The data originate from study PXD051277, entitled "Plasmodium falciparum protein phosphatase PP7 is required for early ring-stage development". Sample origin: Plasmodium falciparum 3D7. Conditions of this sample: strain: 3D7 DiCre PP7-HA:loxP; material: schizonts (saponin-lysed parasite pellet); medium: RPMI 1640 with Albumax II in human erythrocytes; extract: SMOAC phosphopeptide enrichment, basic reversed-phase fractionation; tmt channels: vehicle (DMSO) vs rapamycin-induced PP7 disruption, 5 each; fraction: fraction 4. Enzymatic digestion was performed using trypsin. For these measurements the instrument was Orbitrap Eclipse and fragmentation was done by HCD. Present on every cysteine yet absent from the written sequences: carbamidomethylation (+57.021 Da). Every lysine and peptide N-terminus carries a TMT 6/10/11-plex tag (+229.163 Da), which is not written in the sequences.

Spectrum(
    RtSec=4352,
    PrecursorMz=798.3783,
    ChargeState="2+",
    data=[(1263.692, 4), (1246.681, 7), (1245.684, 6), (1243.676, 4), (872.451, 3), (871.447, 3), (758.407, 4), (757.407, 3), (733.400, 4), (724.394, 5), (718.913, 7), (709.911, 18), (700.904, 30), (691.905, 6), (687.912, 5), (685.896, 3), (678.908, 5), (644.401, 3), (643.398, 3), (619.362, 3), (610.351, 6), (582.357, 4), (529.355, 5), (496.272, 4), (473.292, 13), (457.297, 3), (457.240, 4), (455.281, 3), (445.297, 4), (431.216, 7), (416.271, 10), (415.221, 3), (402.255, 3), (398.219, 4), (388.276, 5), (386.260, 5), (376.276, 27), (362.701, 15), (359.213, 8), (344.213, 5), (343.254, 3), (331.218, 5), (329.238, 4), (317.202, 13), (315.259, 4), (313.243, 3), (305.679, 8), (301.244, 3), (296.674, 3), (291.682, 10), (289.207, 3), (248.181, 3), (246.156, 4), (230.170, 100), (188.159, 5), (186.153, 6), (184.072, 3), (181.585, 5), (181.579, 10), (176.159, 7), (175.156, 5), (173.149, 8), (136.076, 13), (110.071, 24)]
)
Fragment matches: 376.276 -> y(1) +K, 619.362 -> y(3) +NE, 317.202 -> b(1) +S, 416.271 -> b(2) +V, 529.355 -> b(3) +L, 643.398 -> b(4) +N, 289.207 -> a(1), 388.276 -> a(2), 230.170 -> tag ion
Peptide: SVLNS(ph)S(ph)NEK (prob. 0.90)
Mods: phosphorylation on S5 and phosphorylation on S6
Chemical formula: C55[13C]8H110N14[15N]2O27P2
Calculated mass: 1594.7411 Da
Bond coverage: 6 of 8
From protein: Uncharacterized protein (PF3D7_0111400, B9ZSI9)
Location: 203-211
Precursor neutral mass: 1594.742 Da